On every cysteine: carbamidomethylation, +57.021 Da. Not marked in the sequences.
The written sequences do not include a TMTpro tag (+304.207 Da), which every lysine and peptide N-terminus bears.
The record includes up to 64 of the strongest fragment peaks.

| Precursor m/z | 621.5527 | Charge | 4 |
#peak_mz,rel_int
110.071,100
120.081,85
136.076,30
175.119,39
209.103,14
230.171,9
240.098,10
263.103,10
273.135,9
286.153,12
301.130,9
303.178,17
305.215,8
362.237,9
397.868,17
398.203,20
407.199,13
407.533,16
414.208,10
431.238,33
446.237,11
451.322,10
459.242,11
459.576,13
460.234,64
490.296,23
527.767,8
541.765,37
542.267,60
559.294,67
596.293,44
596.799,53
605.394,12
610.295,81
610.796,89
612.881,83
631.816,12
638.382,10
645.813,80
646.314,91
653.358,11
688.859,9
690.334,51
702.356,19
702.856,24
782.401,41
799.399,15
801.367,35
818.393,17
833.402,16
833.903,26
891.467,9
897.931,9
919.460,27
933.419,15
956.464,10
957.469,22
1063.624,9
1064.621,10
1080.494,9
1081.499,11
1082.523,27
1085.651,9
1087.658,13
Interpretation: GQYEHYHAIFDQMQQQR, 0.99
Chemical formula: C103[13C]7H160N30[15N]2O32S; Mass error: +1.8 ppm; Bonds covered: 16 of 16; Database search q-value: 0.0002; Precursor neutral mass: 2482.182 Da; Residues the ladder does not order: none
Labelled peaks: 110.071: H immonium, 646.314: b8^2+i, 610.796: b7^2+i, 120.081: F immonium, 610.295: b7^2, 645.813: b8^2, 559.294: y4, 460.234: b5^2, 542.267: y4-NH3, 690.334: y5, 782.401: b4, 175.119: y1, 541.765: b6^2, 801.367: y6-NH3, 431.238: y3, 136.076: Y immonium, 919.460: b5, 1082.523: b6, 833.903: b11^2+i, 702.856: b9^2+i, 490.296: b2, 702.356: b9^2, 303.178: y2, 818.393: y6, 407.533: b7^3+i, 833.402: b11^2, 933.419: y7, 209.103: internal-HA, 407.199: b7^3, 286.153: y2-NH3, 653.358: b3, 1081.499: y8+i, 414.208: y3-NH3, 263.103: internal-FD, 891.467: a5, 1080.494: y8, 301.130: internal-HY, 362.237: b1, 273.135: internal-HY-CO, 305.215: tag ion

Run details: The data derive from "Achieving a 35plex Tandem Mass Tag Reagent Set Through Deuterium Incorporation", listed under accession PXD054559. Species: Homo sapiens. The sample: material: cells. Digested with trypsin. Fragmentation mode: HCD.